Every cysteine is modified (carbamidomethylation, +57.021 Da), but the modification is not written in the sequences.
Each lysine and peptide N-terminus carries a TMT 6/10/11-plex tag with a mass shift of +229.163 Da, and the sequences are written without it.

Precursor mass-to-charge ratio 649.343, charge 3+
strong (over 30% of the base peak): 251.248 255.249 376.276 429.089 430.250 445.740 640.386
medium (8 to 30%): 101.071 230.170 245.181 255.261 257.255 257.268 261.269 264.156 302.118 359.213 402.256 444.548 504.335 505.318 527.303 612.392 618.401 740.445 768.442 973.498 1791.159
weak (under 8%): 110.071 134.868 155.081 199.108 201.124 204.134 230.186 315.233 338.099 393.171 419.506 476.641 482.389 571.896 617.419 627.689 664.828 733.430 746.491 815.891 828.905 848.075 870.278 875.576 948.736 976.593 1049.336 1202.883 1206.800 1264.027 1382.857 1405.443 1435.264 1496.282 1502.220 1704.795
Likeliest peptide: EAPIQQDDSDLEK
Confidence in the match: near certain, 99%
Chemical formula: C77[13C]8H138N18[15N]2O31
Theoretical neutral mass: 1945.0046 Da
Bond coverage: 9 of 12
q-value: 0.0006
Protein: Dynein cytoplasmic 1 intermediate chain 2 (A0A3Q2DFL3)
Protein positions: 41-53
Precursor neutral mass: 1945.007 Da
Fragment ions: 101.07 (imm Q), 230.17 (intact tag), 359.21 (b1), 376.28 (y1), 402.26 (a2), 430.25 (b2), 505.32 (y2), 527.30 (b3), 612.39 (a4), 618.40 (y3), 640.39 (b4), 733.43 (y4), 740.45 (a5), 768.44 (b5)

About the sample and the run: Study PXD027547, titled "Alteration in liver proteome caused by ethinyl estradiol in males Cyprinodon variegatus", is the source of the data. Origin (species): Cyprinodon variegatus. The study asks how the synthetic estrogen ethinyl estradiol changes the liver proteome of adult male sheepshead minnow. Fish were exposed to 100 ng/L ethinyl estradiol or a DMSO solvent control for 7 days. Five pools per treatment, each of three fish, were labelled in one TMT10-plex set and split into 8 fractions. Sample conditions: run type: fraction series; material: liver; sex: male; TMT mix: 5 ethinyl estradiol 100 ng/L pools and 5 solvent control (DMSO) pools; time: 7 days exposure. Protease: trypsin. The experiment used LTQ Orbitrap Elite as its mass spectrometer.